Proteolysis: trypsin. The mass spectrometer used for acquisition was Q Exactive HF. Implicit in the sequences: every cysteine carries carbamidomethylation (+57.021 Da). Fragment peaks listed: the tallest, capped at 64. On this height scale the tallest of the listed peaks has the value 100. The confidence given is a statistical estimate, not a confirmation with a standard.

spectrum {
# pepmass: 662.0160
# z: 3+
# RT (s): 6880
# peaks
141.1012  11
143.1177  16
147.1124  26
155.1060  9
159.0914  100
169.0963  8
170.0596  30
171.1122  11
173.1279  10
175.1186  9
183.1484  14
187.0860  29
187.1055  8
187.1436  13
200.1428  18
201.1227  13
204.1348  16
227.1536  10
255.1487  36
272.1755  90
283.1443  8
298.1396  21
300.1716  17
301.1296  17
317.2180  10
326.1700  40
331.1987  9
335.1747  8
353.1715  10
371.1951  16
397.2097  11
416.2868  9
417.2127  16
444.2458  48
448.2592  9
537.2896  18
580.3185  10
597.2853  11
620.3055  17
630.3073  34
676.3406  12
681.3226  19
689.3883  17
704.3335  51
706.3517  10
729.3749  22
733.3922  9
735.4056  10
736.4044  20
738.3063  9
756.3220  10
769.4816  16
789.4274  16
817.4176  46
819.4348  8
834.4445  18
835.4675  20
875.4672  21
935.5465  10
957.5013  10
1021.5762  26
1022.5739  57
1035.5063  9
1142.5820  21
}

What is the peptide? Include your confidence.
RVDGFELPLDLVGEPAEK
Chance of being right: 0.99

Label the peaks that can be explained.
147.1124 y1, 444.2458 y4, 630.3073 y6, 729.3749 y7, 704.3335 b6, 817.4176 b7, 1142.5820 b10, 819.4348 b15++, 676.3406 a6, 789.4274 a7, 298.1396 internal EPA, 326.1700 internal PLD

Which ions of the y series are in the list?
y1, y4, y6 and y7.

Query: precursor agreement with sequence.
That is an error of -2.6 ppm, since the calculated m/z is 662.0177.

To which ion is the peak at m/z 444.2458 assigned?
m/z 444.2458 is labelled y4, which refers to the last 4 residues (PAEK), charge 1+.

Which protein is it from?
NAD(P)-binding domain-containing protein (LOC100791538, I1J4R0), residues 224 to 241; number of other genes with the same peptide: 1.